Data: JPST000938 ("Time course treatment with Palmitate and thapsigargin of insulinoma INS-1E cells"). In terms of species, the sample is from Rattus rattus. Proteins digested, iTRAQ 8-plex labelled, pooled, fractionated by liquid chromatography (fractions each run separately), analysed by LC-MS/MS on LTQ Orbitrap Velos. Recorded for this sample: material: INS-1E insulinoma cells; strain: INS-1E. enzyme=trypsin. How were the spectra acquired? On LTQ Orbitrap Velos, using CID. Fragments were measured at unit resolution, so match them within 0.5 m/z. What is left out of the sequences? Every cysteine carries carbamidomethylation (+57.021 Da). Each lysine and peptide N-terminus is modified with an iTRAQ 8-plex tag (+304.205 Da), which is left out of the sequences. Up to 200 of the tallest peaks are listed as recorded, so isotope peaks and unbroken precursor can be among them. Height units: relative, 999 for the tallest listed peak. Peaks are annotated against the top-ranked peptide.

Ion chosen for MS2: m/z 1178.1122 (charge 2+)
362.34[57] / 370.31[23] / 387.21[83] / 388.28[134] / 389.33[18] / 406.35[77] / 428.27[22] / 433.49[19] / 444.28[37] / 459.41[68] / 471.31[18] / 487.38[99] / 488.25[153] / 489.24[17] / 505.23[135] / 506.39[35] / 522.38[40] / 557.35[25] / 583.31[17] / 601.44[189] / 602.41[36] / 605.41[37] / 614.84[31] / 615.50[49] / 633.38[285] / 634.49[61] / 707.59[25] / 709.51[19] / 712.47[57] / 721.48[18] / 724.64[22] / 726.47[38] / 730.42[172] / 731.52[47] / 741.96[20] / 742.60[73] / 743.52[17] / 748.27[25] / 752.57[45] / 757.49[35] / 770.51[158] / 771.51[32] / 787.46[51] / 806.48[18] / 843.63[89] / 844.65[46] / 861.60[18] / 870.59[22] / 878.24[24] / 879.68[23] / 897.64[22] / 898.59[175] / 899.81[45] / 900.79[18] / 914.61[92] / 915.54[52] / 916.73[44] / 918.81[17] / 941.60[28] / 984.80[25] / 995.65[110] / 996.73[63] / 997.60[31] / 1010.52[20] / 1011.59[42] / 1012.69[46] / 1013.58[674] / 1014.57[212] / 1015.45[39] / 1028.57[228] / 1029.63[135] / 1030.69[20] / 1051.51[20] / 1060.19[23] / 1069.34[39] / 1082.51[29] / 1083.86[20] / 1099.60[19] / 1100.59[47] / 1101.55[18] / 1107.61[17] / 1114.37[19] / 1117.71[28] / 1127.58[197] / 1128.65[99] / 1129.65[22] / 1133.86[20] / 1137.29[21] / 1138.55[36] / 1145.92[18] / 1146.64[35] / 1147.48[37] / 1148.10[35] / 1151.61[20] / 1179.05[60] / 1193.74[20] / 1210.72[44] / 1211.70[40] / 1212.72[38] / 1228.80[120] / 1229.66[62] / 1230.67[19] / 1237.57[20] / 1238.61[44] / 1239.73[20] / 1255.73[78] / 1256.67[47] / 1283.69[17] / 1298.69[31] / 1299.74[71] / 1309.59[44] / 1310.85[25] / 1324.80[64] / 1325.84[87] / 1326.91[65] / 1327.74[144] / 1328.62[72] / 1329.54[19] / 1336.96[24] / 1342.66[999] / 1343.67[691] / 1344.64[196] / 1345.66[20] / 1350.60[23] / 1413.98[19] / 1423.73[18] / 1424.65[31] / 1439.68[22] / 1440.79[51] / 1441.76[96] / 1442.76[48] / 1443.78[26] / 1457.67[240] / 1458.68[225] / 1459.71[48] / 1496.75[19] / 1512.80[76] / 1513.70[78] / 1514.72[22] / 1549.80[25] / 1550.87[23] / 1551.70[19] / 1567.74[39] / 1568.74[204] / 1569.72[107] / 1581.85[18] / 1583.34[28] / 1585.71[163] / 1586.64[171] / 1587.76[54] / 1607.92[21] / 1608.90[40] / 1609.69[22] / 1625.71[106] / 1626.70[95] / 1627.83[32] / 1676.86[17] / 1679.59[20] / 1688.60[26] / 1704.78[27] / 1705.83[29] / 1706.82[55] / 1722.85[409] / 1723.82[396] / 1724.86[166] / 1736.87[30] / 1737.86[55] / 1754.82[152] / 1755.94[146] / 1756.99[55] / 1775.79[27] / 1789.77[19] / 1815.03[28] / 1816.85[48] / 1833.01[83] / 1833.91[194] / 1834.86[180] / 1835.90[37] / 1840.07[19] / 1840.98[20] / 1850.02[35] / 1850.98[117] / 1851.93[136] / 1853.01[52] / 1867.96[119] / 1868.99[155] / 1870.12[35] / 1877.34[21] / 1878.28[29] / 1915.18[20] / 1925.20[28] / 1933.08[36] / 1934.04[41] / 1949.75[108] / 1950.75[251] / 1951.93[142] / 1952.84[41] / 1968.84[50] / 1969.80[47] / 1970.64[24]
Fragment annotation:
* 387.21 = y3
* 488.25 = y4
* 601.44 = y5
* 730.42 = y6
* 843.63 = y7
* 914.61 = y8
* 1028.57 = y9
* 1127.58 = y10
* 1255.73 = y11
* 1342.66 = y12
* 1457.67 = y13
* 1585.71 = y14
* 1722.85 = y15
* 406.35 = b1
* 505.23 = b2
* 633.38 = b3
* 770.51 = b4
* 898.59 = b5
* 1013.58 = b6
* 1100.59 = b7
* 1228.80 = b8
* 1327.74 = b9
* 1441.76 = b10
* 1512.80 = b11
* 1754.82 = b13
* 1867.96 = b14
* 1010.52 = y9-H2O
* 1238.61 = y11-NH3
* 1439.68 = y13-H2O
* 1567.74 = y14-H2O
* 1568.74 = y14-NH3
* 1833.91 = y16-NH3
* 487.38 = b2-H2O
* 995.65 = b6-H2O
* 1309.59 = b9-H2O
* 1423.73 = b10-H2O
* 1424.65 = b10-NH3
* 1607.92 = b12-H2O
* 1608.90 = b12-NH3
* 1736.87 = b13-H2O
* 1737.86 = b13-NH3
* 1850.02 = b14-H2O
* 605.41 = a3
* 870.59 = a5
* 1299.74 = a9
* 1850.98 = y16 or b14-NH3
* 489.24 = y4 13C
* 506.39 = b2 13C
* 602.41 = y5 13C
* 634.49 = b3 13C
* 731.52 = y6 13C
* 771.51 = b4 13C
* 844.65 = y7 13C
* 915.54 = y8 13C
* 996.73 = b6-H2O 13C
* 1014.57 = b6 13C
* 1029.63 = y9 13C
* 1101.55 = b7 13C
* 1128.65 = y10 13C
* 1229.66 = b8 13C
* 1239.73 = y11-NH3 13C
* 1256.67 = y11 13C
* 1328.62 = b9 13C
* 1343.67 = y12 13C
* 1442.76 = b10 13C
* 1458.68 = y13 13C
* 1513.70 = b11 13C
* 1569.72 = y14-NH3 13C
* 1586.64 = y14 13C
* 1723.82 = y15 13C
* 1755.94 = b13 13C
* 1834.86 = y16-NH3 13C
* 1868.99 = b14 13C
What it could be:
#1 TVQHQDSQVNALEITPDR: very high
Elemental formula: C92[13C]7H163N30[15N]O35 | Monoisotopic mass: 2354.2133 Da | Error: -1.5 ppm | Cleavages seen: 15 of 17 | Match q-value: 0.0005 | Order not fixed by the main ion series: P16-R18